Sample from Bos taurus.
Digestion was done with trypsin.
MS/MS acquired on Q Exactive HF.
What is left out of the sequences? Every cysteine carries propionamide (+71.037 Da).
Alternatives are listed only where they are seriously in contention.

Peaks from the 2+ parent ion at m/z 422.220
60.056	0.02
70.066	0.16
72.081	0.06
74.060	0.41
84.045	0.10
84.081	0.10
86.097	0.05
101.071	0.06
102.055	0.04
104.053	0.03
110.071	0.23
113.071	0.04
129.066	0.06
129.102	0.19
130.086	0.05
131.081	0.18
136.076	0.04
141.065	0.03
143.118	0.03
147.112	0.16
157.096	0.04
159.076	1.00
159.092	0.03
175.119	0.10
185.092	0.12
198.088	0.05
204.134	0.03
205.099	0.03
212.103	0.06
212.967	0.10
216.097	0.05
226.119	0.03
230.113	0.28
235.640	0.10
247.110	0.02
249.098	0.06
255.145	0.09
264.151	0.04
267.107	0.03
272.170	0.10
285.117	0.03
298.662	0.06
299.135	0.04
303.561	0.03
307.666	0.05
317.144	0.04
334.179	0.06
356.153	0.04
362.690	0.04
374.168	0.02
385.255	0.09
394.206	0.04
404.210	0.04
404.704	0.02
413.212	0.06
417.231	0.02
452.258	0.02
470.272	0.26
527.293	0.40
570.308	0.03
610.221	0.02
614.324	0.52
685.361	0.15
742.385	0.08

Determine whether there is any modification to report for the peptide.
Negative.

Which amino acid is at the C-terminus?
R = arginine.

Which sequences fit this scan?
TGASGPTPR
Posterior probability: 99%

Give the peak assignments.
Imm-P = 70.066 | a1 = 74.060 | internal GA-CO = 101.071 | internal GA = 129.066 | a2 = 131.081 | b2-H2O = 141.065 | b2 = 159.076 | y1 = 175.119 | internal GAS-H2O = 198.088 | b3-H2O = 212.103 | internal GAS = 216.097 | b3 = 230.113 | y4²⁺ = 235.640 | y2-NH3 = 255.145 | y5²⁺ = 264.151 | y2 = 272.170 | y6-H2O²⁺ = 298.662 | b4-H2O = 299.135 | y6²⁺ = 307.666 | b4 = 317.144 | y7-H2O²⁺ = 334.179 | b5-H2O = 356.153 | y8-H2O²⁺ = 362.690 | b5 = 374.168 | p-H2O²⁺ = 413.212 | y4-H2O = 452.258 | y4 = 470.272 | y5 = 527.293 | y6 = 614.324 | y7 = 685.361 | y8 = 742.385

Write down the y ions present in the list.
y1, y2, y4, y5, y6, y7 and y8.